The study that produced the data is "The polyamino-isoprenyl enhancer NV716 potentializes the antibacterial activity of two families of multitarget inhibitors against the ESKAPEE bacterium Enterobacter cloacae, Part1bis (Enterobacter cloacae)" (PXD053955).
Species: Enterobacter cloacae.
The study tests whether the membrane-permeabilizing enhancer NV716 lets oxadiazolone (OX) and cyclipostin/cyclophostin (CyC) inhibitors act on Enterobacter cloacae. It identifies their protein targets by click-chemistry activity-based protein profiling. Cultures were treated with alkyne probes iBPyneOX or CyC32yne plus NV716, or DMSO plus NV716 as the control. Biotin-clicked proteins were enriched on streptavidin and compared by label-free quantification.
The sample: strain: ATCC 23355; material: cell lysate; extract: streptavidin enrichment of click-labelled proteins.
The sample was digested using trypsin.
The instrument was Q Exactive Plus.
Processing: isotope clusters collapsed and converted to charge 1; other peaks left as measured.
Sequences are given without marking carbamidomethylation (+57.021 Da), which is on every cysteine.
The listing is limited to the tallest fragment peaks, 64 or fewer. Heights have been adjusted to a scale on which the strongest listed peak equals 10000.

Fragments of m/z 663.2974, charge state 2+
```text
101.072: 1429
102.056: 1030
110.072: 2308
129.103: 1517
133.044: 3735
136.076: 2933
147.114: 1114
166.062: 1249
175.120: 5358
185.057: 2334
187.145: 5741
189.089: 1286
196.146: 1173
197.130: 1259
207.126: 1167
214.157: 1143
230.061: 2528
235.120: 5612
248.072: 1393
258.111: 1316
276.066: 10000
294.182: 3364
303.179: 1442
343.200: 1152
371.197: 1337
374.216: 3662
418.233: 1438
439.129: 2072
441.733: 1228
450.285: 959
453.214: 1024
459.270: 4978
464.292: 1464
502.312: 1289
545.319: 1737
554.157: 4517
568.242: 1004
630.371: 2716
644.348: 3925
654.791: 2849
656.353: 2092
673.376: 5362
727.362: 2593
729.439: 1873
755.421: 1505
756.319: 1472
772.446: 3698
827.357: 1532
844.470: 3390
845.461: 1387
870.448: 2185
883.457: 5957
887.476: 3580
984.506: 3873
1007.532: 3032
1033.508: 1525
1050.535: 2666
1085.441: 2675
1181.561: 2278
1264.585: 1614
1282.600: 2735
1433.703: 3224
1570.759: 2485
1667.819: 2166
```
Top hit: CDYDVQK(carb)AQR
Probability correct: 0.90
Other possibilities: none close
Calculated monoisotopic mass: 1324.5830 Da | Precursor mass error: -2.1 ppm | Backbone bonds with an ion: 8 of 9 | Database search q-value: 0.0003 | Species: Enterobacter cloacae | Residues whose order the peaks leave open: C1-D2
Explained peaks:
101.072  imm. Q
133.044  a_1
136.076  imm. Y
175.120  y_1
248.072  a_2
276.066  b_2
303.179  y_2
374.216  y_3
439.129  b_3
545.319  y_4
554.157  b_4
654.791  p-NH3++
656.353  y_5-NH3
673.376  y_5
755.421  y_6-NH3
772.446  y_6
870.448  y_7-NH3
887.476  y_7
1033.508  y_8-NH3
1050.535  y_8